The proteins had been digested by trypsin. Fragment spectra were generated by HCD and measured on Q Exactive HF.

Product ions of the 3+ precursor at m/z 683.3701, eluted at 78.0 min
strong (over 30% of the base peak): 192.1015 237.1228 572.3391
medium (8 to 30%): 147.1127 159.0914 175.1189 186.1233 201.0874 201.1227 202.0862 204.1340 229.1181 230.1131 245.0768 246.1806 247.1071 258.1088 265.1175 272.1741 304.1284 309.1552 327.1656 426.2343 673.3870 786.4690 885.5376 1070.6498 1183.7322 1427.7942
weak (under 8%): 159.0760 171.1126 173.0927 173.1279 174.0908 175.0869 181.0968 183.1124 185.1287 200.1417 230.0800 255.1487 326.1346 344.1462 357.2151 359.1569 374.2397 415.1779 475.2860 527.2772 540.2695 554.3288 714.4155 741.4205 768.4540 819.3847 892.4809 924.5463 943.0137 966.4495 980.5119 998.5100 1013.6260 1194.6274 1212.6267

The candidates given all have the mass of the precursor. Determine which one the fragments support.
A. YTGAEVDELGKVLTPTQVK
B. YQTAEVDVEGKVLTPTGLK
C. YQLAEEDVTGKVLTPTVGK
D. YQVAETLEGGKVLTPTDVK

A, sequence YTGAEVDELGKVLTPTQVK.

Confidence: 99%
Annotation:
147.1127: y1
246.1806: y2
374.2397: y3
475.2860: y4
572.3391: y5
673.3870: y6
786.4690: y7
885.5376: y8
1013.6260: y9
1070.6498: y10
1183.7322: y11
1427.7942: y13
714.4155: y13 2+
892.4809: y17 2+
943.0137: y18 2+
265.1175: b2
357.2151: y3-NH3
554.3288: y5-H2O
768.4540: y7-H2O
247.1071: b2-H2O
304.1284: b3-H2O
237.1228: a2
159.0760: internal TG
171.1126: internal LG
173.0927: internal AE-CO
186.1233: internal GK
201.0874: internal AE
201.1227: internal EV-CO
229.1181: internal EV
230.1131: internal TQ
245.0768: internal DE
258.1088: internal GAE
309.1552: internal PTQ-H2O
326.1346: internal EVD-H2O
327.1656: internal PTQ
344.1462: internal EVD
359.1569: internal TGAE
415.1779: internal AEVD
426.2343: internal PTQV